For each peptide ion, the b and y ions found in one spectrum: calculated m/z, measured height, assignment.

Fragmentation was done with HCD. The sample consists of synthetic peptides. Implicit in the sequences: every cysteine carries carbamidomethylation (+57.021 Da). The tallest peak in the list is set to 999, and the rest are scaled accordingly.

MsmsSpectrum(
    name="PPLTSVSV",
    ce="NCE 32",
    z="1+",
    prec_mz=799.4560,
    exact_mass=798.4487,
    mz_array=np.array([195.113, 205.118, 304.187, 308.197, 409.245, 492.266, 496.277, 595.345, 605.350, 682.377, 702.403]),
    intensity_array=np.array([220, 100, 40, 969, 839, 80, 999, 989, 40, 539, 460]),
    annotation=["b2", "y2", "y3", "b3", "b4", "y5", "b5", "b6", "y6", "b7", "y7"]
)

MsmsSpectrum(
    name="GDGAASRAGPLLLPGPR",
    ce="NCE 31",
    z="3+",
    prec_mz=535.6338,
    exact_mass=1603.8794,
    mz_array=np.array([173.056, 175.119, 213.627, 230.077, 270.169, 272.172, 301.114, 329.193, 420.702, 426.246, 431.779, 477.244, 533.786, 539.330, 573.859, 615.284, 617.375, 652.414, 652.893, 686.322, 688.412, 716.923, 743.343, 765.498, 862.551, 953.480, 990.609, 1066.564, 1179.648]),
    intensity_array=np.array([110, 20, 170, 110, 30, 10, 40, 50, 20, 999, 20, 50, 50, 190, 30, 20, 300, 140, 829, 10, 120, 559, 50, 30, 20, 120, 20, 150, 20]),
    annotation=["b2", "y1", "y4^2", "b3", "y5^2", "y2", "b4", "y3", "b10^2", "y4", "y8^2", "b11^2", "b12^2", "y5", "y11^2", "b7", "y12^2", "y6", "y13^2", "b8", "y14^2", "y15^2", "b9", "y7", "y8", "b11", "y10", "b12", "b13"]
)

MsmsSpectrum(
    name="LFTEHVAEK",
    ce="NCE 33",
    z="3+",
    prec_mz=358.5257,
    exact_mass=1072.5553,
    mz_array=np.array([147.113, 261.160, 276.155, 292.164, 347.193, 356.685, 407.209, 446.261, 480.743, 583.320, 712.362, 813.410]),
    intensity_array=np.array([899, 80, 300, 609, 999, 70, 310, 839, 70, 699, 340, 310]),
    annotation=["y1", "b2", "y2", "y5^2", "y3", "y6^2", "y7^2", "y4", "y8^2", "y5", "y6", "y7"]
)

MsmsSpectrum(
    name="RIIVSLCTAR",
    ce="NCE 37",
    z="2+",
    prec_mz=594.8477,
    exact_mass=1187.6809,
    mz_array=np.array([175.119, 246.156, 270.192, 285.192, 341.734, 347.204, 383.277, 421.749, 482.345, 507.234, 569.377, 620.318, 682.461, 707.350, 806.419, 842.492, 919.503, 943.539, 1014.576, 1032.587]),
    intensity_array=np.array([999, 120, 80, 20, 50, 90, 90, 20, 180, 90, 330, 100, 420, 370, 410, 160, 639, 160, 150, 589]),
    annotation=["y1", "y2", "b2", "b5^2", "b6^2", "y3", "b3", "b7^2", "b4", "y4", "b5", "y5", "b6", "y6", "y7", "b7", "y8", "b8", "b9", "y9"]
)

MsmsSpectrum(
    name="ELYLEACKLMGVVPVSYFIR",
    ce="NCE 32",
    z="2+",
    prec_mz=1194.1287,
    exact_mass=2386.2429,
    mz_array=np.array([175.119, 243.134, 288.203, 406.197, 435.271, 519.281, 598.335, 648.324, 685.367, 719.361, 754.937, 784.435, 834.952, 870.470, 879.392, 881.488, 934.992, 980.556, 991.534, 1007.487, 1073.065, 1079.625, 1120.571, 1129.607, 1136.646, 1251.611, 1267.687, 1308.633, 1380.771, 1407.701, 1506.770, 1508.866, 1668.896, 1739.933, 1868.976]),
    intensity_array=np.array([130, 150, 30, 310, 70, 110, 60, 120, 120, 140, 30, 30, 70, 100, 90, 999, 70, 430, 100, 80, 100, 150, 310, 40, 739, 170, 619, 30, 460, 60, 90, 130, 90, 70, 30]),
    annotation=["y1", "b2", "y2", "b3", "y3", "b4", "y4", "b5", "y5", "b6", "y13^2", "y6", "y14^2", "y15^2", "b7", "y7", "y16^2", "y8", "y17^2", "b8", "y18^2", "y9", "b9", "y19^2", "y10", "b10", "y11", "b11", "y12", "b12", "b13", "y13", "y14", "y15", "y16"]
)